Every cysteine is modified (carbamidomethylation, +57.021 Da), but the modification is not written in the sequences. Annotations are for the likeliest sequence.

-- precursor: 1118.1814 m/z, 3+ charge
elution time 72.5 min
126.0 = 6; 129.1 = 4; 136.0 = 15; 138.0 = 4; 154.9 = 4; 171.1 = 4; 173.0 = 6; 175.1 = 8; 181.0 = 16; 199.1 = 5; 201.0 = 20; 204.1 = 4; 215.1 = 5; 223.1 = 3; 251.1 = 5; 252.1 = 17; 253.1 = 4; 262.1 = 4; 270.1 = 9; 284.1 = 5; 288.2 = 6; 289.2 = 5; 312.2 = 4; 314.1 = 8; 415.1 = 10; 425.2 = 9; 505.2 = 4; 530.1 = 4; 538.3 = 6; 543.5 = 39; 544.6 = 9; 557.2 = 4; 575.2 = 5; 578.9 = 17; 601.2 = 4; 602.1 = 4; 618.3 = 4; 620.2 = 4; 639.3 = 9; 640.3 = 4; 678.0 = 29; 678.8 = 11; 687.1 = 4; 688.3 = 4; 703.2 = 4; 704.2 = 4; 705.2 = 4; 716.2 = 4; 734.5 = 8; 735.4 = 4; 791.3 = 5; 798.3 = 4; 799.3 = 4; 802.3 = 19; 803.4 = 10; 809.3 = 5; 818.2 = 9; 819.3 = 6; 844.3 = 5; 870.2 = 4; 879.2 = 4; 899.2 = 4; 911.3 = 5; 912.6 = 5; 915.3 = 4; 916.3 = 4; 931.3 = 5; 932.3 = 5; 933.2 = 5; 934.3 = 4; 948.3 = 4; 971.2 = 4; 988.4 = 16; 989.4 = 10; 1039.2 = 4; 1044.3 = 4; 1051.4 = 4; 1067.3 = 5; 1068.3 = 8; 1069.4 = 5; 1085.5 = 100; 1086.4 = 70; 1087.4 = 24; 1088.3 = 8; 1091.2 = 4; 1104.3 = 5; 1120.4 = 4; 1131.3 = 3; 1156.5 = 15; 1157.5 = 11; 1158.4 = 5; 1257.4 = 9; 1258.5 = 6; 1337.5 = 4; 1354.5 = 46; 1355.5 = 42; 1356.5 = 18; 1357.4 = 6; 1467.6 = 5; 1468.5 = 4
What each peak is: y1 +R = 175.1, y2 +I = 288.2, y3 +H = 425.2, y4 +I = 538.3, y5 +T = 639.3, y6 +Y = 802.3, y7 +E = 931.3, y8 +G = 988.4, y9 +P = 1085.5, y9++ = 543.5, y10 +A = 1156.5, y10++ = 578.9, y11 +T = 1257.4, y12 +P = 1354.5, y12++ = 678.0, y13 +L = 1467.6, y13++ = 734.5, b2 +AE = 201.0, b3 +I = 314.1, b4 +T = 415.1, b5 +C = 575.2, b6 +Q = 703.2, b7 +D = 818.2, b10 +NGD = 1104.3, y2-H2O = 270.1, b5-H2O = 557.2, b8-NH3 = 915.3, b9-H2O = 971.2, a2 = 173.0, Y immonium = 136.0, y5 M+1 = 640.3, y6 M+1 = 803.4, b7 M+1 = 819.3, y9 M+1 = 1086.4, y10 M+1 = 1157.5, y11 M+1 = 1258.5, y12 M+1 = 1355.5, y13 M+1 = 1468.5
Putative peptide: AEITCQDNGDGSCNISYLPTAPGEYTIHIR - near certain, 99%
Molecular formula: C141H218N40O51S2
Theoretical neutral mass: 3351.5136 Da
Precursor mass error: +2.6 ppm
Matched intensity: 63%
Bond coverage: 20 of 29
Protein match: Calponin-homology (CH) domain-containing protein (A0A913WYH0)
Species: Exaiptasia diaphana
Order not shown by the fragments: A1-E2, N8-D10, G11-Y17

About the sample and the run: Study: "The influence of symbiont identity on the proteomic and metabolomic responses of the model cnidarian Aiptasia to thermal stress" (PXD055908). The material is from Exaiptasia diaphana. Conditions of this sample: material: host tissue fraction (symbionts removed). enzyme=trypsin. Run on Orbitrap Fusion Lumos, fragmented with HCD. Fragment masses are of low resolution, good to about 0.5 m/z.